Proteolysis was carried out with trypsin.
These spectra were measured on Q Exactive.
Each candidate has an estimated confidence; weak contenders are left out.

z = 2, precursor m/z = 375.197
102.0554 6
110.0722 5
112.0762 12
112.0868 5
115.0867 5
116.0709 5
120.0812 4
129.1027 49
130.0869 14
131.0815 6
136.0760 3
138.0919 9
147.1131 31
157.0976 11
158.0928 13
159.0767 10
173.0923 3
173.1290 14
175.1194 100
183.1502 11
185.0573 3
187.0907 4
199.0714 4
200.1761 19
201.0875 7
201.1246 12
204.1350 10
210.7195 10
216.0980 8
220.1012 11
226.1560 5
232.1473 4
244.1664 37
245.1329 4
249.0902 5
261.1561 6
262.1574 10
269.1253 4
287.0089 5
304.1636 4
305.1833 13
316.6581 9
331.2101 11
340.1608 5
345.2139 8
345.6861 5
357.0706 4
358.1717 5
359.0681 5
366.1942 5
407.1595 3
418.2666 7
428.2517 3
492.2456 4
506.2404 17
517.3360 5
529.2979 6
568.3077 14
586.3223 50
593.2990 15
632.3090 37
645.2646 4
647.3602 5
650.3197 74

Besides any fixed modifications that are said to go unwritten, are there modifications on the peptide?
Yes. Reportable: oxidation on M4.

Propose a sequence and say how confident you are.
VGTM[Oxidation]TPK [firm]

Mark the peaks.
y6 650.3197
y6-64 586.3223
a2 129.1027
y2 244.1664
y6-18 632.3090
y1 147.1131
y5 593.2990
y1-17 130.0869
b2 157.0976
y6-18^2 316.6581
y3 345.2139
y5-64 529.2979
y2-18 226.1560
parent-18^2 366.1942
y4 492.2456
y4-64 428.2517
internal GTM[Oxidation]T 407.1595

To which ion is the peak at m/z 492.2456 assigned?
The ion at m/z 492.2456 is y4, corresponding to the last 4 residues (MTPK), charge 1+.